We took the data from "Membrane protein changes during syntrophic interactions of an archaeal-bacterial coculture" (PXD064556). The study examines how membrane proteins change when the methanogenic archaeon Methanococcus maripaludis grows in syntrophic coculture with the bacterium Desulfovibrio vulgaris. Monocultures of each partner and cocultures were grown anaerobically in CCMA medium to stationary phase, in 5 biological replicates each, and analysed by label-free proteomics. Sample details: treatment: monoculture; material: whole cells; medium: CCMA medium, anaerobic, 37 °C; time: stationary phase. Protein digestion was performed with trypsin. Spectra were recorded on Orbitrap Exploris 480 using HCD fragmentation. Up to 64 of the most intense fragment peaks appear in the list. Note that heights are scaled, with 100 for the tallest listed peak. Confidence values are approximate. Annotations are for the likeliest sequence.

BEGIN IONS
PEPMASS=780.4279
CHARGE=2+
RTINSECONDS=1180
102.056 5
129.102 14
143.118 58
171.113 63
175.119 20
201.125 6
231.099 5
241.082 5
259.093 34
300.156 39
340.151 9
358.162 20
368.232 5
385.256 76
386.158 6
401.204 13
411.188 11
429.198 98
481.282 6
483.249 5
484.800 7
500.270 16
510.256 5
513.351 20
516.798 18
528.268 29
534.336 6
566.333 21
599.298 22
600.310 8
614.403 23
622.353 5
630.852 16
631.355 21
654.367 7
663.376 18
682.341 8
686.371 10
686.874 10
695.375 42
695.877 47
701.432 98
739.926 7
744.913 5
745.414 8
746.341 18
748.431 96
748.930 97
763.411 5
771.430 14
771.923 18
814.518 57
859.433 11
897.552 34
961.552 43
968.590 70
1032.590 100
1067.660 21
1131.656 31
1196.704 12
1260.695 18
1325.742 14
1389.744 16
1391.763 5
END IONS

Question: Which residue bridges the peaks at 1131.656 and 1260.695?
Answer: The observed gap, 129.039, agrees with the residue mass of glutamate (E), 129.043.

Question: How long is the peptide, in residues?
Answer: The peptide is 14 residues long.

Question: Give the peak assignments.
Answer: 175.119 = y1, 385.256 = y3, 513.351 = y4, 614.403 = y5, 701.432 = y6, 814.518 = y7, 961.552 = y8, 481.282 = y8^2, 1032.590 = y9, 516.798 = y9^2, 1131.656 = y10, 566.333 = y10^2, 1260.695 = y11, 630.852 = y11^2, 1389.744 = y12, 695.375 = y12^2, 744.913 = y13^2, 171.113 = b2, 300.156 = b3, 429.198 = b4, 528.268 = b5, 746.341 = b7, 859.433 = b8, 368.232 = y3-NH3, 897.552 = y8-CH4SO, 968.590 = y9-CH4SO, 484.800 = y9-CH4SO^2, 1067.660 = y10-CH4SO, 534.336 = y10-CH4SO^2, 1196.704 = y11-CH4SO, 1325.742 = y12-CH4SO, 663.376 = y12-CH4SO^2, 686.371 = y12-H2O^2, 411.188 = b4-H2O, 510.256 = b5-H2O, 682.341 = b7-CH4SO, 143.118 = a2, 401.204 = a4, 500.270 = a5, 748.431 = p-CH4SO^2, 771.430 = p-H2O^2, 771.923 = p-NH3^2, 201.125 = IS internal, 231.099 = EE-CO internal, 241.082 = EE-H2O internal, 259.093 = EE internal, 340.151 = VEE-H2O internal, 358.162 = VEE internal, 102.056 = imm(E), 631.355 = y11^2 M+1, 686.874 = y12-H2O^2 M+1, 695.877 = y12^2 M+1, 745.414 = y13^2 M+1, 748.930 = p-CH4SO^2 M+1

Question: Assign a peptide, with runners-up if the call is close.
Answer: AVEEVAM[Oxidation]ISTKPLR (confidence 99%)

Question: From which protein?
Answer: Small ribosomal subunit protein eS17 (rps17e, Q6LZP7, Methanococcus maripaludis), residues 34 to 47.